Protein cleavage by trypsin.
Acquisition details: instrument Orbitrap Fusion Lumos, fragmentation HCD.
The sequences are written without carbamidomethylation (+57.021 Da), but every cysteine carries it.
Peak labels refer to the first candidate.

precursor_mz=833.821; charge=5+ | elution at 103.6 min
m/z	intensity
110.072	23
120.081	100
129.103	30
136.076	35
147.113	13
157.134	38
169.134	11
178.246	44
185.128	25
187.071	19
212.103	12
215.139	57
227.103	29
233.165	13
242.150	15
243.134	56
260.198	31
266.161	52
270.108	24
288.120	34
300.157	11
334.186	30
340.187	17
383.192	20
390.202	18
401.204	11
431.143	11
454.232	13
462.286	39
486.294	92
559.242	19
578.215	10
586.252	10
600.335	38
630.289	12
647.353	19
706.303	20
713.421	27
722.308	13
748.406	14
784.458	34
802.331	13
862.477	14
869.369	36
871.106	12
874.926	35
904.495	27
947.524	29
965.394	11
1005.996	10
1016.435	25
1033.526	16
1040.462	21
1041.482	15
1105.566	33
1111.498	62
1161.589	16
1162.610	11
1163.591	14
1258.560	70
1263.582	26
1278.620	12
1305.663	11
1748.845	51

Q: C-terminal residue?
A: Lysine (K).

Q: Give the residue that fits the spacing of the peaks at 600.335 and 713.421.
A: The gap equals 113.086 and corresponds to leucine or isoleucine (L/I), which has a residue mass of 113.084.

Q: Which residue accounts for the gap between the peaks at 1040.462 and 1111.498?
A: The match is alanine (A): gap 71.036, residue mass 71.037.

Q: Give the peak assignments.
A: 147.113 y1 | 260.198 y2 | 486.294 y4 | 600.335 y5 | 713.421 y6 | 784.458 y7 | 947.524 y8 | 1163.591 y10 | 1278.620 y11 | 1748.845 y15 | 874.926 y15 2+ | 1105.566 y19 2+ | 1305.663 y23 2+ | 243.134 b2 | 390.202 b3 | 1040.462 b8 | 1111.498 b9 | 1258.560 b10 | 129.103 y1-H2O | 215.139 a2 | 157.134 internal IA-CO | 185.128 internal IA | 187.071 internal DA | 212.103 internal NP | 227.103 internal PE | 242.150 internal ALG | 266.161 internal HK | 270.108 internal GET-H2O | 288.120 internal GET | 300.157 internal LGE | 334.186 internal PVH | 340.187 internal PEI | 401.204 internal LGET | 431.143 internal DEDA | 454.232 internal LNPE | 462.286 internal PVHK | 586.252 internal PPFED | 110.072 imm H | 120.081 imm F | 136.076 imm Y

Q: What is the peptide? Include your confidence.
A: {"IEFYKDEDAFIALGETLPVHKPPFEDSEYALNPEIK": "99%"}